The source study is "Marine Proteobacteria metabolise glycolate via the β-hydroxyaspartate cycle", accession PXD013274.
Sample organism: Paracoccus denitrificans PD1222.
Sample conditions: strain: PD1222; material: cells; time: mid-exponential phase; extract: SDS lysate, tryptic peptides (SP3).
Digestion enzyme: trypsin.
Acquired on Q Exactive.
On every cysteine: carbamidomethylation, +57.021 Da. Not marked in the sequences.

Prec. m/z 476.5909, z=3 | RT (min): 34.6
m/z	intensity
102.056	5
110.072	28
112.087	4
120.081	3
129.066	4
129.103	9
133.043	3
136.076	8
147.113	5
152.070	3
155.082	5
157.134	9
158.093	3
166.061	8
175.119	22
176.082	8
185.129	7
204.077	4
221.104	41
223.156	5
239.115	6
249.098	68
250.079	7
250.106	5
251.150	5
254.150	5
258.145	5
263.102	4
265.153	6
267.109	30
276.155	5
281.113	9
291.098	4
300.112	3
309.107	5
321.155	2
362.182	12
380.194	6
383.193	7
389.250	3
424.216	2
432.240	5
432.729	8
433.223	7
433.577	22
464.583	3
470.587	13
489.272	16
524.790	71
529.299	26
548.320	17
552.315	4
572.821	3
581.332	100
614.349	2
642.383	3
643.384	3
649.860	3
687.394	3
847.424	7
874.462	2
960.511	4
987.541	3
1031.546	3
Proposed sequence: EHLALCRPIYR (secure, 99%)
Modifications: only the fixed ones; Molecular formula: C63H102N20O16S; Calculated monoisotopic mass: 1426.7503 Da; Mass error: +0.4 ppm; Protein's organism: Paracoccus denitrificans
Explained peaks:
102.056  a1
110.072  immonium H
112.087  immonium R-NH3
133.043  immonium C(cam)
136.076  immonium Y
157.134  internal-LA-CO
158.093  y1-NH3
175.119  y1
185.129  internal-LA
223.156  internal-HL-CO
239.115  a2
249.098  b2-H2O
251.150  internal-HL
267.109  b2
321.155  y2-NH3
362.182  b3-H2O
380.194  b3
424.216  y6-NH3(2+)
432.729  y6(2+)
433.223  b4-H2O
433.577  y10(3+)
470.587  prec-H2O(3+)
489.272  y7(2+)
524.790  y8(2+)
548.320  y4
572.821  y9-NH3(2+)
581.332  y9(2+)
649.860  y10(2+)
687.394  y5-NH3
847.424  y6-NH3
960.511  y7-NH3
1031.546  y8-NH3